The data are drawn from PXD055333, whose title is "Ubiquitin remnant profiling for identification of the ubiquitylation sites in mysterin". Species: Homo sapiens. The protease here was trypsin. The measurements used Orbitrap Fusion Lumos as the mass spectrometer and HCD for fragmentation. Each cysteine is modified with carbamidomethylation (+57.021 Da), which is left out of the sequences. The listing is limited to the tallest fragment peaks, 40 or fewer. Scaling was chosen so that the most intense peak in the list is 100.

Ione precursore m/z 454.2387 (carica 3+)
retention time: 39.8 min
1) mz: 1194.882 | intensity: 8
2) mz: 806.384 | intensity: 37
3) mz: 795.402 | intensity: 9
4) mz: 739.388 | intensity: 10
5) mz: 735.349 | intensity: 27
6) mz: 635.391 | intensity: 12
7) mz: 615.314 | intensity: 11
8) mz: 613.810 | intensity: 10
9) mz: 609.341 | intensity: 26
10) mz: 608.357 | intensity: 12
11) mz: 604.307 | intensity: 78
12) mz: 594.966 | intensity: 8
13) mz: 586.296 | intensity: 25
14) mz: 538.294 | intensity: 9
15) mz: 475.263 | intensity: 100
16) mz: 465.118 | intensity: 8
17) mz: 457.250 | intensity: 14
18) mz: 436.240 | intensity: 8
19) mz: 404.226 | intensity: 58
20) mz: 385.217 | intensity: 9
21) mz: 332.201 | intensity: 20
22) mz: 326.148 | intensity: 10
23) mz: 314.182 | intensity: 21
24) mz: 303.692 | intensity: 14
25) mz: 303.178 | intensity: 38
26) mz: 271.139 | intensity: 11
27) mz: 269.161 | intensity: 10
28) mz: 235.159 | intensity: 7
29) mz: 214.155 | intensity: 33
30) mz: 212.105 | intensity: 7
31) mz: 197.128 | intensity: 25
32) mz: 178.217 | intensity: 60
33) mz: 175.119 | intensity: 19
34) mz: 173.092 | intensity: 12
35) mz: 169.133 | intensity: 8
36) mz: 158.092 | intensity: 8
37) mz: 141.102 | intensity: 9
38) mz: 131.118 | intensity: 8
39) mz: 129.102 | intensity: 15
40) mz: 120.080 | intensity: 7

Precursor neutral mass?
1359.694 Da, obtained as 3 × (m/z − 1.00728).

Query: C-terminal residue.
Arginine [R].

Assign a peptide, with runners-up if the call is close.
QIAK(+114.04)AMEATGAR
Estimated confidence: almost certain, 99%

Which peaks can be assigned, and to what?
y1 +R 175.119 | y3 +GA 303.178 | y4 +T 404.226 | y5 +A 475.263 | y6 +E 604.307 | y7 +M 735.349 | y8 +A 806.384 | y1-NH3 158.092 | y5-H2O 457.250 | y6-H2O 586.296 | b4-NH3 538.294 | b4-H2O^2 269.161 | b5-H2O 608.357 | b5-NH3 609.341 | b6-H2O 739.388 | a2 214.155 | int AT 173.092 | int AK(+114.04) 314.182 | int AK(+114.04)A 385.217

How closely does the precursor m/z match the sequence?
The theoretical m/z is 454.2382, which gives an error of +1.0 ppm.

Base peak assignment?
That's y5 at m/z 475.263, in other words the last 5 residues (ATGAR), charge 1+.

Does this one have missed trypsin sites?
None present.